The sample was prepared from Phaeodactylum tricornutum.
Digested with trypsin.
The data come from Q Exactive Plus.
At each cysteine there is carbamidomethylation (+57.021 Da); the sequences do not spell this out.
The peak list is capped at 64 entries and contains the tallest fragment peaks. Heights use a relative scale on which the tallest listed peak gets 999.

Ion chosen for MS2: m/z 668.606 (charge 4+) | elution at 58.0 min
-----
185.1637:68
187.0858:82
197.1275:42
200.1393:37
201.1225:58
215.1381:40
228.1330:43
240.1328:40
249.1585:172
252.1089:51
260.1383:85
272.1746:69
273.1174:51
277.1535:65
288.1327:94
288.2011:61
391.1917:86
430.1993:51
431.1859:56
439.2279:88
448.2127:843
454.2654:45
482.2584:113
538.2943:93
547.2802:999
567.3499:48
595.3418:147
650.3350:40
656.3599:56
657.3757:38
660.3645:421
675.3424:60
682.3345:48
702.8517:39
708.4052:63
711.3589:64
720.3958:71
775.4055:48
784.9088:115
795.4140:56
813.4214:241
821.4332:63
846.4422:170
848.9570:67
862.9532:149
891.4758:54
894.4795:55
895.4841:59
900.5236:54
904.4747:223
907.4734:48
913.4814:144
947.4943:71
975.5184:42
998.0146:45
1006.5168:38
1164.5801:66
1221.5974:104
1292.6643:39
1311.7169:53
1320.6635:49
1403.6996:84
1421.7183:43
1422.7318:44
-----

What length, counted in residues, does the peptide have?
23 residues in total.

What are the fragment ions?
y3 (391.1917); y4 (448.2127); y5 (547.2802); y6 (660.3645); y7 (846.4422); y8 (947.4943); b2 (277.1535); b7 (900.5236); b10 (1311.7169); b10²⁺ (656.3599); b12²⁺ (720.3958); b13²⁺ (784.9088); b14²⁺ (813.4214); b15²⁺ (862.9532); b16²⁺ (913.4814); b17²⁺ (1006.5168); y2-NH3 (273.1174); y4-H2O (430.1993); y4-NH3 (431.1859); b16-H2O²⁺ (904.4747); a2 (249.1585); int(VT) (201.1225); int(TW-CO) (260.1383); int(TW) (288.1327)

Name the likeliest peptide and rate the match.
YLKPLREPWQGAEGVTWLVGTDR
Match confidence: secure, 99%
Runners-up: none in contention

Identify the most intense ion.
m/z 547.2802 is y5: the last 5 residues (VGTDR), charge 1+.

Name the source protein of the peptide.
Uncharacterized protein (PTTT1_LOCUS47793, A0A8J9SHY6), residues 219 to 241.

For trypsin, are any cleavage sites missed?
The enzyme failed to cut after R6, giving a count of 1.